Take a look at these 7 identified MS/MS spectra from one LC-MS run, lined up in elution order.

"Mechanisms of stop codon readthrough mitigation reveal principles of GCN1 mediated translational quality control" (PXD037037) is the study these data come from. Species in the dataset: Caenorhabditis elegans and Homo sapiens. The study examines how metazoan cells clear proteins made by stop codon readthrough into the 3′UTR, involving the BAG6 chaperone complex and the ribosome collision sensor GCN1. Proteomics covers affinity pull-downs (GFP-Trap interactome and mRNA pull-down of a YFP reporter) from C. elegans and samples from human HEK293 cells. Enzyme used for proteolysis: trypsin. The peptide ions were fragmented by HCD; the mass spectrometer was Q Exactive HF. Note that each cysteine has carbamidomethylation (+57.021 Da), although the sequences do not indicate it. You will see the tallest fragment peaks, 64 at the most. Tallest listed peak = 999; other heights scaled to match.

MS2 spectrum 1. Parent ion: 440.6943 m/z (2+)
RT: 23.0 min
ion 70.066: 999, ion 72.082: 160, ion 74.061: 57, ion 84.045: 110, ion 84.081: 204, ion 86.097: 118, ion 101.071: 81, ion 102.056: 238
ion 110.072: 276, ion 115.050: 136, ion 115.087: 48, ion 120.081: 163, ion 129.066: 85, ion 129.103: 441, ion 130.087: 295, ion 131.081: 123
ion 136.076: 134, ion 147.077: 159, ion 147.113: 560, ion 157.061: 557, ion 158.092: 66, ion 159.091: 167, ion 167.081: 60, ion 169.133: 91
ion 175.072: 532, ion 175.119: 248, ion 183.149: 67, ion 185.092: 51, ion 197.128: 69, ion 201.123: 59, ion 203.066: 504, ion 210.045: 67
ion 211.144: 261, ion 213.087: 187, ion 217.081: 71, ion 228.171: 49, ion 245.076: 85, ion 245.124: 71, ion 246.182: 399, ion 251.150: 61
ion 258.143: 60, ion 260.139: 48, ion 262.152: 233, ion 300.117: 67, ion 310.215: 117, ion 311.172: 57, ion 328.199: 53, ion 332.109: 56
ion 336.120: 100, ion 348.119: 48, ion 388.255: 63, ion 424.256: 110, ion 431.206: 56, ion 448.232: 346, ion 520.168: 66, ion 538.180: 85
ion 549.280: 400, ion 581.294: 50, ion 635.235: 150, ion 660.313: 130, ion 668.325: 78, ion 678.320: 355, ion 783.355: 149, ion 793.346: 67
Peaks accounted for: 175.119 is y1+ +R, 262.152 is y2+ +S, 448.232 is y3+ +W, 549.280 is y4+ +T, 678.320 is y5+ +E, 793.346 is y6+ +D, 203.066 is b2+ +SD, 332.109 is b3+ +E, 158.092 is y1-NH3+, 245.124 is y2-NH3+, 431.206 is y3-NH3+, 660.313 is y5-H2O+, 175.072 is a2+, 74.061 is T immonium, 84.045 is E-H2O immonium, 102.056 is E immonium, 159.091 is W immonium
Possible identities: {"SDETWSR": "firm, 99%"}

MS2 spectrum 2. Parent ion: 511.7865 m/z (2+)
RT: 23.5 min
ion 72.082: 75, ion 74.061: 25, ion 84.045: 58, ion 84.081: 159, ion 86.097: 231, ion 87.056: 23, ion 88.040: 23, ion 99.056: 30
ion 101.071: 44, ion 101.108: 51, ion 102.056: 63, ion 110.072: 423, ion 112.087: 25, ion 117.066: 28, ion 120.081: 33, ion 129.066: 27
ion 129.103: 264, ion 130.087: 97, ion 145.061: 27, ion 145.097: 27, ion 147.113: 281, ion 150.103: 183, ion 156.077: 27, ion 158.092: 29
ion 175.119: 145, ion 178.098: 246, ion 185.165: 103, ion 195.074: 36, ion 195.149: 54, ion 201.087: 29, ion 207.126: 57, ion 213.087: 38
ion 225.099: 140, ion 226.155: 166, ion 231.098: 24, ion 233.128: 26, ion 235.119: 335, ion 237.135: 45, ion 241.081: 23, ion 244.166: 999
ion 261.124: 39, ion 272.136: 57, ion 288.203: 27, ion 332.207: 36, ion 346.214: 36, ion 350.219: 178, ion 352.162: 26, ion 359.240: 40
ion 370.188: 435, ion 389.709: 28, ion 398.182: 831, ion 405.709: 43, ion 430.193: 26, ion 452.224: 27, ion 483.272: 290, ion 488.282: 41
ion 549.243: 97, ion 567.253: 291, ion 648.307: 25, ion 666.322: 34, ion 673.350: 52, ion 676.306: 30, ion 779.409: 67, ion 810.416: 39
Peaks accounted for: 147.113 is y1+ +K, 244.166 is y2+ +P, 673.350 is y7+, 810.416 is y8+ +H, 405.709 is y8++, 350.219 is b3+ +IVH, 779.409 is b8+, 129.103 is y1-H2O+, 130.087 is y1-NH3+, 226.155 is y2-H2O+, 195.149 is b2-H2O+, 332.207 is b3-H2O+, 185.165 is a2+, 72.082 is V immonium, 84.081 is K-NH3 immonium, 86.097 is L/I immonium, 88.040 is D immonium, 101.108 is K immonium, 110.072 is H immonium
Possible identities: {"IVHSGGIDPK": "good, 90%"}

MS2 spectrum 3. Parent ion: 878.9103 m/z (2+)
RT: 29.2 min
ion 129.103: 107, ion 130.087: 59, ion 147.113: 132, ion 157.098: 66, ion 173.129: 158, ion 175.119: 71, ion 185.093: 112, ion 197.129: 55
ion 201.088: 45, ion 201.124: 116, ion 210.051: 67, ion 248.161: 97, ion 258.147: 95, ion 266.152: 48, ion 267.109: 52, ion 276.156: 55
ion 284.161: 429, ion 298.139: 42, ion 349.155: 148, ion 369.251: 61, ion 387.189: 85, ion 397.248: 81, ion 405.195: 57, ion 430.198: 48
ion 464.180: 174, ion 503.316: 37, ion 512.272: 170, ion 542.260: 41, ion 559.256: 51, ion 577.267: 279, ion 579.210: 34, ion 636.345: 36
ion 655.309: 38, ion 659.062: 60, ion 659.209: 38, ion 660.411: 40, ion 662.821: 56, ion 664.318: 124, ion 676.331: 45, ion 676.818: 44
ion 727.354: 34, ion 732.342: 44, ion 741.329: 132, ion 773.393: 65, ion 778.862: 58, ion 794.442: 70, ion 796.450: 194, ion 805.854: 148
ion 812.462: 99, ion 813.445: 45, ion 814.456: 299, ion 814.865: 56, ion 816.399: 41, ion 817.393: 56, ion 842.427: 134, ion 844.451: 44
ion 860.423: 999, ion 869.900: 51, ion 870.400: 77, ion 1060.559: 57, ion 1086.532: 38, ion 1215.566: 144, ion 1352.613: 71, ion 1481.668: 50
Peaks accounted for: 147.113 is y1+ +K, 276.156 is y2+ +E, 405.195 is y3+ +E, 542.260 is y4+ +H, 664.318 is y11++, 778.862 is y13++ +ND, 201.124 is b2+ +SL, 430.198 is b4+ +ND, 1086.532 is b10+, 1215.566 is b11+ +E, 1352.613 is b12+ +H, 676.818 is b12++, 1481.668 is b13+ +E, 741.329 is b13++, 805.854 is b14++ +E, 129.103 is y1-H2O+, 130.087 is y1-NH3+, 258.147 is y2-H2O+, 387.189 is y3-H2O+, 655.309 is y11-H2O++, 298.139 is b3-NH3+, 732.342 is b13-H2O++, 173.129 is a2+, 869.900 is precursor-H2O++, 870.400 is precursor-NH3++
Possible identities: {"SLNDANDRLSEHEEK": "firm, 99%"}

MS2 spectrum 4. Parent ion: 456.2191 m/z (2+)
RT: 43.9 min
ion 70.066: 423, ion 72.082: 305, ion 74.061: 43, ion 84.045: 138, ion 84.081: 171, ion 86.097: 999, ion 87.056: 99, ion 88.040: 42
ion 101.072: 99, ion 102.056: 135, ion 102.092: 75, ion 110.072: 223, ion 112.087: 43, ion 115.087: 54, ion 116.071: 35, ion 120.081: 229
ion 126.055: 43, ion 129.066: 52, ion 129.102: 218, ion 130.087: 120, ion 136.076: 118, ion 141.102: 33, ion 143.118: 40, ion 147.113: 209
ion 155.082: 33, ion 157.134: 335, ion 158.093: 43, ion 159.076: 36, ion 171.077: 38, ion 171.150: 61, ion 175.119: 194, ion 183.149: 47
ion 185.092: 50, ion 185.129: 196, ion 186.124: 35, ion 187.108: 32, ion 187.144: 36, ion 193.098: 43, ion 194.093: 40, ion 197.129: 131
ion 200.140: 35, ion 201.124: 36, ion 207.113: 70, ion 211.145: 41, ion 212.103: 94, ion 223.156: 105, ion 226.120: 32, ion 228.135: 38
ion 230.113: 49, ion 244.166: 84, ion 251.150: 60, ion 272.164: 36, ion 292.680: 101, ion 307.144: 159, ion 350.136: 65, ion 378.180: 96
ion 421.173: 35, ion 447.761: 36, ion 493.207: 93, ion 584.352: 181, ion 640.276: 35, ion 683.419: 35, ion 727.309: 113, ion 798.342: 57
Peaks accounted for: 147.113 is y1+ +K, 307.144 is y2+ +C, 378.180 is y3+ +A, 493.207 is y4+ +D, 640.276 is y5+ +F, 727.309 is y6+ +S, 798.342 is y7+ +A, 185.129 is b2+ +LA, 272.164 is b3+ +S, 129.102 is y1-H2O+, 130.087 is y1-NH3+, 157.134 is a2+, 244.166 is a3+, 350.136 is int. SFD, 421.173 is int. ASFD, 84.081 is K-NH3 immonium, 86.097 is L/I immonium, 88.040 is D immonium, 120.081 is F immonium
Possible identities: {"LASFDACK": "firm, 99%"}

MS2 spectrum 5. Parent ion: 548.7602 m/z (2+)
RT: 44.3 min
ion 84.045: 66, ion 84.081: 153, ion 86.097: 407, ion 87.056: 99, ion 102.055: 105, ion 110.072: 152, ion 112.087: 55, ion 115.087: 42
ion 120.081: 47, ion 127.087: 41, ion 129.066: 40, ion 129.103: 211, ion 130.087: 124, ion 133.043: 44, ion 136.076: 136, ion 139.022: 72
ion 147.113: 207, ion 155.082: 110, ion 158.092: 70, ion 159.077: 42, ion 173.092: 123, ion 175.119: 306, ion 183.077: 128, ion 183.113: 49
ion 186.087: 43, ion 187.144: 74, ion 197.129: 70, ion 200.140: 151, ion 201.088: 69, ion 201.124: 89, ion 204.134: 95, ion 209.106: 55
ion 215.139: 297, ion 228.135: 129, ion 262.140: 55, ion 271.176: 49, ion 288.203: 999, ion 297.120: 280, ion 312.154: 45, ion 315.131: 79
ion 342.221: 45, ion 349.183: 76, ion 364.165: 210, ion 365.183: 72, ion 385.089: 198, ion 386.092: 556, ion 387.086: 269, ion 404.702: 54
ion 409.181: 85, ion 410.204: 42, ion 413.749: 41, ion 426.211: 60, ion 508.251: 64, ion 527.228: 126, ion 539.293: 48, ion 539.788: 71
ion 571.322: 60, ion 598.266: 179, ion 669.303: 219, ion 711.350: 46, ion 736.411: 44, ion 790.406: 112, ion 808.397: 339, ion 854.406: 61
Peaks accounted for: 147.113 is y1+ +K, 204.134 is y2+ +G, 364.165 is y3+ +C, 527.228 is y4+ +Y, 598.266 is y5+ +A, 669.303 is y6+ +A, 201.088 is b2+ +EA, 315.131 is b3+ +N, 129.103 is y1-H2O+, 130.087 is y1-NH3+, 183.077 is b2-H2O+, 297.120 is b3-H2O+, 410.204 is b4-H2O+, 102.055 is a1+, 173.092 is a2+, 84.045 is E-H2O immonium, 84.081 is K-NH3 immonium, 86.097 is L/I immonium, 87.056 is N immonium, 133.043 is C(cam) immonium, 136.076 is Y immonium
Possible identities: {"EANLAAYCGK": "firm, 99%"}

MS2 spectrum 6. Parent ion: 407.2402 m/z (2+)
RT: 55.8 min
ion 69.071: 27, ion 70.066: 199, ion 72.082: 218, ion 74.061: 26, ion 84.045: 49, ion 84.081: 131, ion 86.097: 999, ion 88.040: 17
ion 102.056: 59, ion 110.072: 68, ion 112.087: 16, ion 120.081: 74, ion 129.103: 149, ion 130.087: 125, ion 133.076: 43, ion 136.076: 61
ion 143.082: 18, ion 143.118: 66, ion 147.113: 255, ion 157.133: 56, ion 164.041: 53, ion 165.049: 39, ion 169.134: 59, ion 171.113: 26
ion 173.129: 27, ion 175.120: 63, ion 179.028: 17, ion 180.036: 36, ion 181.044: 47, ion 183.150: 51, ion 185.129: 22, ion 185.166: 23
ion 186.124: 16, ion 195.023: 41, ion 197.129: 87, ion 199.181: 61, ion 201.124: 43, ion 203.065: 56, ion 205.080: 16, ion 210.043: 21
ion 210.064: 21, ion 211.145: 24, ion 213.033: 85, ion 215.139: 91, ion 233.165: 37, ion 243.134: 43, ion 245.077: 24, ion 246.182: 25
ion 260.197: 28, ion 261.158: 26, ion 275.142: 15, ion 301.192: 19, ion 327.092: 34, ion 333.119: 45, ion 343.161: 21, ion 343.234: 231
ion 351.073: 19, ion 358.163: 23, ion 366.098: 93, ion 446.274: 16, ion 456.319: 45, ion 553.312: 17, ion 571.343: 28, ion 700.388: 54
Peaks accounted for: 147.113 is y1+ +K, 246.182 is y2+ +V, 343.234 is y3+ +P, 456.319 is y4+ +I, 571.343 is y5+ +D, 700.388 is y6+ +E, 243.134 is b2+ +IE, 358.163 is b3+ +D, 129.103 is y1-H2O+, 130.087 is y1-NH3+, 215.139 is a2+, 169.134 is int. PV-CO, 183.150 is int. IP-CO, 197.129 is int. PV, 211.145 is int. IP, 245.077 is int. ED, 70.066 is P immonium, 72.082 is V immonium, 84.045 is E-H2O immonium, 84.081 is K-NH3 immonium, 86.097 is L/I immonium, 88.040 is D immonium, 102.056 is E immonium
Possible identities: {"IEDIPVK": "firm, 99%"}

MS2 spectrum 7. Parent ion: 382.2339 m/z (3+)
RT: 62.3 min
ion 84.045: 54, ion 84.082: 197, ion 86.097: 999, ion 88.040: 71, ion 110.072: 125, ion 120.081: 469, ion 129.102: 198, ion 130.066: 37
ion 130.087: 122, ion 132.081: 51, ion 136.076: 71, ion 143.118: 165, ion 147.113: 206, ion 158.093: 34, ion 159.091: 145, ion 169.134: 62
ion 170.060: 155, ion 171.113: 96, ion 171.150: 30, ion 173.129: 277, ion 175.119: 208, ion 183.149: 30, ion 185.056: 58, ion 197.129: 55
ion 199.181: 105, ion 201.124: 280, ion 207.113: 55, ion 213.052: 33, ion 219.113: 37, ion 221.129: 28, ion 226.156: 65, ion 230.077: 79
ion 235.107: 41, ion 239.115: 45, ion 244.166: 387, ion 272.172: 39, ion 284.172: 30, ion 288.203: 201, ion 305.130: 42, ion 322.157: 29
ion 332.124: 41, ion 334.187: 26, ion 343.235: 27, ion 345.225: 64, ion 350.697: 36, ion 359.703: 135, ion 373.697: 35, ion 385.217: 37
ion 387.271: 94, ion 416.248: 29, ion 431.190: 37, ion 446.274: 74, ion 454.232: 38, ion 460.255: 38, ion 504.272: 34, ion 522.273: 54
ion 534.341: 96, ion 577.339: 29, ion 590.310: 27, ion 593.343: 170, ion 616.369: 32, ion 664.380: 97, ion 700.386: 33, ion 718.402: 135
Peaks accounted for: 147.113 is y1+ +K, 284.172 is y2+ +H, 385.217 is y3+ +T, 522.273 is y4+ +H, 718.402 is y6+ +PV, 359.703 is y6++, 416.248 is y7++ +L, 201.124 is b2+ +LS, 129.102 is y1-H2O+, 130.087 is y1-NH3+, 504.272 is y4-H2O+, 700.386 is y6-H2O+, 350.697 is y6-H2O++, 173.129 is a2+, 334.187 is int. PVH, 84.082 is K-NH3 immonium, 86.097 is L/I immonium, 110.072 is H immonium
Possible identities: {"LSLLPVHTHK": "firm, 99%"}